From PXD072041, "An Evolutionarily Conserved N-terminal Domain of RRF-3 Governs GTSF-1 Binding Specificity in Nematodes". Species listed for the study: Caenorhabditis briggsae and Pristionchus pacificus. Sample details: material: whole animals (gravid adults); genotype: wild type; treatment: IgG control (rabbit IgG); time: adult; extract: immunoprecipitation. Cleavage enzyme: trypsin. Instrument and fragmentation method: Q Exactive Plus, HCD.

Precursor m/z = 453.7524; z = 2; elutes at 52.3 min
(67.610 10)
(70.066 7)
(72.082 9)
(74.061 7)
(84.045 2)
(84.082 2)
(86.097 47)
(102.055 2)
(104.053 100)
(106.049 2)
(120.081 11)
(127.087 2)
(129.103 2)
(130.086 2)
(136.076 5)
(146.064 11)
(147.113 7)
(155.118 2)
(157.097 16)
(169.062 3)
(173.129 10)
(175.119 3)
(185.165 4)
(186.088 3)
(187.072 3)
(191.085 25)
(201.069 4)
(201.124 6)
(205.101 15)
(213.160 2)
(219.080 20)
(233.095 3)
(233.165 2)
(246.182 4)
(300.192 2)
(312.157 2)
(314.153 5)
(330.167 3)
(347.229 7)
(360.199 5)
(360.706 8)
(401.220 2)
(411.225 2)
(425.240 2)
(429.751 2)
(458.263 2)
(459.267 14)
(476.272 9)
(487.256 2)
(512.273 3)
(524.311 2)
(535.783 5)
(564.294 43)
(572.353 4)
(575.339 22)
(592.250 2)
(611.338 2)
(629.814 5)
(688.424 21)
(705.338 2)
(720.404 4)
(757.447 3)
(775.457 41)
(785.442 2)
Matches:
- MSIVETVK, probability 99%
Modifications: none; Calculated monoisotopic mass: 905.4892 Da; Bonds covered: 7 of 7; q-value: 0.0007; Protein match: glucuronosyltransferase (WBGene00091933, A0A2A6CZ85); Residues: 3450-3457; Taxon: Pristionchus pacificus
Fragment matches: {"immonium V": 72.082, "immonium T": 74.061, "immonium E-H2O": 84.045, "immonium K-NH3": 84.082, "immonium L/I": 86.097, "immonium E": 102.055, "immonium M": 104.053, "y1-H2O": 129.103, "y1-NH3": 130.086, "y1": 147.113, "internal SI-CO": 173.129, "internal IV-CO": 185.165, "a2": 191.085, "b2-H2O": 201.069, "internal SI": 201.124, "internal IV": 213.160, "b2": 219.080, "y2": 246.182, "internal SIV": 300.192, "internal VET-H2O": 312.157, "b3-H2O": 314.153, "internal VET": 330.167, "y3": 347.229, "y4-H2O": 458.263, "y4": 476.272, "y5": 575.339, "y6": 688.424, "y7-H2O": 757.447, "y7": 775.457}